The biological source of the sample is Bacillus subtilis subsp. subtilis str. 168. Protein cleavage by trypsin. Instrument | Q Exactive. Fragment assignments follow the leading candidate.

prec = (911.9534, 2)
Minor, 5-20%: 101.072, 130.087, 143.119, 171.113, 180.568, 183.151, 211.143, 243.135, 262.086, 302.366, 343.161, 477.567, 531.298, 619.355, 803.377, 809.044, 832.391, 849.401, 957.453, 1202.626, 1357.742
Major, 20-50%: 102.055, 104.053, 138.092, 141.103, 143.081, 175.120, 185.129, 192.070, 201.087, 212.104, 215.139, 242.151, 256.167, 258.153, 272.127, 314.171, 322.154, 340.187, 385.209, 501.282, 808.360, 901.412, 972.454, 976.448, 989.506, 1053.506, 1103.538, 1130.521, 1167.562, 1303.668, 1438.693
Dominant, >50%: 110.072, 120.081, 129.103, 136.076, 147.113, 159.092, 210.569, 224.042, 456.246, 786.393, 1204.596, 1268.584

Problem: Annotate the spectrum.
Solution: 175.120 y1; 322.154 y2; 619.355 y5; 849.401 y7; 1053.506 y9; 1167.562 y10; 1268.584 y11; 1438.693 y13; 143.081 b2; 256.167 b3; 385.209 b4; 456.246 b5; 531.298 y4-NH3; 832.391 y7-NH3; 989.506 y9-CH4SO; 1204.596 y11-CH4SO; 1303.668 y12-CH4SO; 957.453 b10-NH3; 314.171 ALE internal; 102.055 Imm-E; 104.053 Imm-M; 120.081 Imm-F

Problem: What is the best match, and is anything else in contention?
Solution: AALEAVTNGFDDALIM(ox)R
How sure: firm

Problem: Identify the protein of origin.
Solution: Probable N-acetyl-LL-diaminopimelate aminotransferase (dapX, P16524), residues 271 to 287.

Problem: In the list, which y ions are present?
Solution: y1, y2, y5, y7, y9, y10, y11 and y13.

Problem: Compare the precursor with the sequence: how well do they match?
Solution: The theoretical value, m/z 911.9538, yields a relative error of -0.5 ppm.